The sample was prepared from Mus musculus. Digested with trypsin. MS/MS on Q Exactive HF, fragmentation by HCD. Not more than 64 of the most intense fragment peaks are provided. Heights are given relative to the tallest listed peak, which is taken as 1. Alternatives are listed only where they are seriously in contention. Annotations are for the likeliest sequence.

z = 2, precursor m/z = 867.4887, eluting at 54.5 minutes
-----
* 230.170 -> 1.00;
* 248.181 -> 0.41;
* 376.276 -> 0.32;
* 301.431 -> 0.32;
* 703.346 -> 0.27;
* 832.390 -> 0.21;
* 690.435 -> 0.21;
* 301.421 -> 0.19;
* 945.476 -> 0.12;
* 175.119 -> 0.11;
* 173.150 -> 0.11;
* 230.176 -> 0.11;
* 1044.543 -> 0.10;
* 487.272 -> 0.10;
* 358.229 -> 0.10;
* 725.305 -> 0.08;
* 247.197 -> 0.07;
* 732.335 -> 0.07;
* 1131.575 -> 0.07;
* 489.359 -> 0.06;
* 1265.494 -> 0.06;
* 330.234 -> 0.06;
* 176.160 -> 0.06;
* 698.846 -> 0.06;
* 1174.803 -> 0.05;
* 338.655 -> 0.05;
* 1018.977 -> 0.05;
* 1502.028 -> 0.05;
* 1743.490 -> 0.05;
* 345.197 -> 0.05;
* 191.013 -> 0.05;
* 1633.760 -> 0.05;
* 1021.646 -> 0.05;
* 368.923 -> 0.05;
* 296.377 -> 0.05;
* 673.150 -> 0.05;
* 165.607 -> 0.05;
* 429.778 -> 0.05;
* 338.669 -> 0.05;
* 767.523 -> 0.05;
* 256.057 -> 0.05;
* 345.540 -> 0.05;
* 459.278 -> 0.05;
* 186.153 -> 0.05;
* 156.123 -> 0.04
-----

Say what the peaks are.
376.276 is y1 +K[+229.1629], 489.359 is y2 +L, 690.435 is y4 +SN, 358.229 is b1 +[+229.1629]-Q, 487.272 is b2 +E, 703.346 is b4 +TD, 832.390 is b5 +Q[+0.9840], 945.476 is b6 +L, 1044.543 is b7 +V, 1131.575 is b8 +S, 330.234 is a1, 459.278 is a2, 230.170 is whole tag

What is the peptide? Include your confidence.
[+229.1629]-QETDQ[+0.9840]LVSNLK[+229.1629], 0.99

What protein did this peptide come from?
Unconventional myosin-Va (Myo5a, Q99104), residues 1018 to 1028.

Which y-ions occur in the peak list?
y1, y2 and y4.